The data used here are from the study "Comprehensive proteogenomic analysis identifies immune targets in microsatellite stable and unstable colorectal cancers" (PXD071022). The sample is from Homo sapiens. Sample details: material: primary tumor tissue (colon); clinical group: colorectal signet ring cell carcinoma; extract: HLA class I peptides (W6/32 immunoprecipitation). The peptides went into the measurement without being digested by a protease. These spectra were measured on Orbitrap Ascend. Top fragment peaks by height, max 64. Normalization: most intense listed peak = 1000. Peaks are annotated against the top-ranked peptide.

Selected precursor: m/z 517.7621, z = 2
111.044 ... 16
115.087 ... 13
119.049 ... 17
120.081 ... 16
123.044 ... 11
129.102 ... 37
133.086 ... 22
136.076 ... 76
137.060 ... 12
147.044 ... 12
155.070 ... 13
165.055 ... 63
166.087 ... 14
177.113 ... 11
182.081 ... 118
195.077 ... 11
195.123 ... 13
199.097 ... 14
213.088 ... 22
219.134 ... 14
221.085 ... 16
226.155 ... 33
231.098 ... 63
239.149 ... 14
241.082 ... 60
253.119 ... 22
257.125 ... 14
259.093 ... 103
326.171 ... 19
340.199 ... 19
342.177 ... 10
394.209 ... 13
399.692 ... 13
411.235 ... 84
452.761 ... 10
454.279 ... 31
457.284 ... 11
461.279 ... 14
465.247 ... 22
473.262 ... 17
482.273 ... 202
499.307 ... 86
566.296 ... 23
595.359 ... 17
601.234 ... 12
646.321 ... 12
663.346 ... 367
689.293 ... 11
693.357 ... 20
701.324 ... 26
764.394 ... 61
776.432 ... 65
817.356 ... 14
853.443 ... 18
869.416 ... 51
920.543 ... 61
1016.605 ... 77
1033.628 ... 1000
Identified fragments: {"immonium Y": 136.076, "y1": 182.081, "a2": 231.098, "b2-H2O": 241.082, "y2": 253.119, "int NAA": 257.125, "b2": 259.093, "int PKN": 340.199, "int PKNA": 411.235, "int PKNAA": 482.273, "y5": 566.296, "y6-NH3": 646.321, "y6": 663.346, "b6-H2O": 693.357, "b7-H2O": 764.394, "y7": 776.432, "b8": 853.443}
Candidate: EEIPKNAAY
Posterior probability: 99%
Alternatives: none found
PTMs: none
Theoretical neutral mass: 1033.5080 Da
Cleavages seen: 5 of 8
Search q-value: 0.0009
Precursor neutral mass: 1033.510 Da
Residues whose order the peaks leave open: K5-A7